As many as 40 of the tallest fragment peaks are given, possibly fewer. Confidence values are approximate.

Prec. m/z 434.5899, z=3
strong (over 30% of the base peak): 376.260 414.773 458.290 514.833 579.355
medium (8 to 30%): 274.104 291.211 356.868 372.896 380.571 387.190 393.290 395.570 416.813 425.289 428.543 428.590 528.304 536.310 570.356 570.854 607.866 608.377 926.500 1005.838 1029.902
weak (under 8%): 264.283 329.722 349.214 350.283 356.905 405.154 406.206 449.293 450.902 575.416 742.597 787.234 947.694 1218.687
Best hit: SGELSGIRAGVKK
Match confidence: 99%
Error: +1.2 ppm
Explained intensity: 49%
Protein: Something about silencing protein 10 (UTP3, Q9NQZ2)
Residues: 462-474
Species: Homo sapiens
Precursor neutral mass: 1300.748 Da
Order not shown by the fragments: G6-I7, R8-K13
Annotated peaks: y6 2+ = 329.722, y8 2+ = 414.773, y9 2+ = 458.290, y10 2+ = 514.833, y11 2+ = 579.355, y12 2+ = 607.866, b3 = 274.104, b4 = 387.190, precursor-H2O 3+ = 428.590

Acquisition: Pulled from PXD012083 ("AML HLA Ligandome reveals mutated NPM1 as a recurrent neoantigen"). Origin (species): Homo sapiens. Recorded for this sample: material: peripheral blood mononuclear cells; clinical group: acute myeloid leukemia; extract: HLA-bound peptides (immunoprecipitation). Enzyme: none (no digestion step). Fragmentation mode: CID.